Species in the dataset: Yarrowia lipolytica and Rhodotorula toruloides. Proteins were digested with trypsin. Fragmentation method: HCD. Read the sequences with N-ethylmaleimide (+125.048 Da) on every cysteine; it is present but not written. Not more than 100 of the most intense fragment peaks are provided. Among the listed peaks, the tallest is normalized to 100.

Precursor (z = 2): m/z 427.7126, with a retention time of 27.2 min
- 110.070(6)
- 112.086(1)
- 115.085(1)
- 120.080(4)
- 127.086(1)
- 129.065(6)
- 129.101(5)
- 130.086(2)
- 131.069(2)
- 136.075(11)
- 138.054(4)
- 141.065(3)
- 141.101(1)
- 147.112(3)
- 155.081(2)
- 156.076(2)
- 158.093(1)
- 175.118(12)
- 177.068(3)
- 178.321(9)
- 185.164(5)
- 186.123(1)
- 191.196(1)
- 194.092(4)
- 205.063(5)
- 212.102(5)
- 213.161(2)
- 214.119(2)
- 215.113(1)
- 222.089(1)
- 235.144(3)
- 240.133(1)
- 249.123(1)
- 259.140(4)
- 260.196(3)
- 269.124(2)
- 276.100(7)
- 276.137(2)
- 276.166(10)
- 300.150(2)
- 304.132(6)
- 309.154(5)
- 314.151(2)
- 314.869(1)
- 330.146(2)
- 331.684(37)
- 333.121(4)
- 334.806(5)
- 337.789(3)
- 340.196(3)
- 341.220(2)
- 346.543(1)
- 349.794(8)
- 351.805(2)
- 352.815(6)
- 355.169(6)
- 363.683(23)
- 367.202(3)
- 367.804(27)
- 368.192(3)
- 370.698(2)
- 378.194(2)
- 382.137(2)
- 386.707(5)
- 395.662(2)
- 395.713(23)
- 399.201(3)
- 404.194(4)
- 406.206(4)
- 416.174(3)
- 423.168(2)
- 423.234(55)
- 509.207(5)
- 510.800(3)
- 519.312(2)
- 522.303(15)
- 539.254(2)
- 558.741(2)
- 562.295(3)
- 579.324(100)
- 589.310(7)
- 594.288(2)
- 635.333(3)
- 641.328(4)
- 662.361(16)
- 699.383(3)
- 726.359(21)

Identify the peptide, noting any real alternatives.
{"GAM[Oxidation]GVFTR": "confident"}

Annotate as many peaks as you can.
112.09	Imm-R-NH3
120.08	Imm-F
129.07	b2
158.09	y1-NH3
175.12	y1
177.07	internal M[Oxidation]G-CO
205.06	internal M[Oxidation]G
212.10	b3-CH4SO
249.12	internal FT
259.14	y2-NH3
269.12	b4-CH4SO
276.10	b3
276.17	y2
304.13	internal M[Oxidation]GV
331.68	y6-CH4SO 2+
333.12	b4
355.17	y6-NH3 2+
363.68	y6 2+
367.20	y7-CH4SO 2+
368.19	b5-CH4SO
395.71	parent-CH4SO 2+
399.20	y7 2+
406.21	y3-NH3
423.23	y3
522.30	y4
562.30	y5-NH3
579.32	y5
662.36	y6-CH4SO
726.36	y6

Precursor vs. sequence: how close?
Against the calculated m/z of 427.7131, the error is -1.1 ppm.

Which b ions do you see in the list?
b2, b3 and b4.